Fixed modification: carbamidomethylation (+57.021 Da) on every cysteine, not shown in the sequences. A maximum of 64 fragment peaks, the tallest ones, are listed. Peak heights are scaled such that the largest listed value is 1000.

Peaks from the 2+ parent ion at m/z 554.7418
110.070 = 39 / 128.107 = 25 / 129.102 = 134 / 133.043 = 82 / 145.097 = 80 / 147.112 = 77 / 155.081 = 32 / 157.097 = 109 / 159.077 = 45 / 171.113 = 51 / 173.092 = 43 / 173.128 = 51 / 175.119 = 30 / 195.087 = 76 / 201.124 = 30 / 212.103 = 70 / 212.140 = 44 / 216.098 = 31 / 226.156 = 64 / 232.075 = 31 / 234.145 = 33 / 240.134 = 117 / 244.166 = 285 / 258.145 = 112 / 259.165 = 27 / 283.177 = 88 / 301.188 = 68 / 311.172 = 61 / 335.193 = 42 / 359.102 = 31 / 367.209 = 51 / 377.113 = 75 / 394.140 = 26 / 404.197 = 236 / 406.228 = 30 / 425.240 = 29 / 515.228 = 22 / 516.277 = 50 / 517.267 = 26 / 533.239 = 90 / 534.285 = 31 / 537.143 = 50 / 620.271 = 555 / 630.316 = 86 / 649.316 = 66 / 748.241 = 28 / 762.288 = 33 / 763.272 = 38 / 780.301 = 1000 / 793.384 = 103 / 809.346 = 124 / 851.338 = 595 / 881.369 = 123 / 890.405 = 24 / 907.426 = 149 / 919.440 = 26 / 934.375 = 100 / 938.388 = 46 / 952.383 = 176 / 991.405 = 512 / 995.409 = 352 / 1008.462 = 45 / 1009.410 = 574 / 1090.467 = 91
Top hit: VGTACSECPK
Reliability: confident, 99%
PTMs: only the fixed ones
Theoretical neutral mass: 1107.4689 Da
Bond coverage: 9 of 9
Neutral mass: 1107.469 Da
Residues whose order the peaks leave open: none
Annotated peaks:
- 147.112: y1 +K
- 244.166: y2 +P
- 404.197: y3 +C
- 533.239: y4 +E
- 620.271: y5 +S
- 780.301: y6 +C
- 851.338: y7 +A
- 952.383: y8 +T
- 1009.410: y9 +G
- 157.097: b2 +VG
- 258.145: b3 +T
- 226.156: y2-H2O
- 515.228: y4-H2O
- 762.288: y6-H2O
- 763.272: y6-NH3
- 934.375: y8-H2O
- 991.405: y9-H2O
- 240.134: b3-H2O
- 311.172: b4-H2O
- 129.102: a2
- 145.097: internal TA-CO
- 155.081: internal TA-H2O
- 159.077: internal GT
- 173.092: internal TA
- 232.075: internal AC
- 359.102: internal CSE-H2O
- 377.113: internal CSE
- 537.143: internal CSEC
- 133.043: imm C(cam)

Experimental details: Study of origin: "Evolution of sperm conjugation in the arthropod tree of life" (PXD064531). The sample: organism: Cuerna striata; material: spermatostyles (pooled from several males); extract: SDS-PAGE gel slice, in-gel tryptic digest; fraction: gel slice 3. For digestion, trypsin was used. Instrument of acquisition: Orbitrap Fusion Lumos.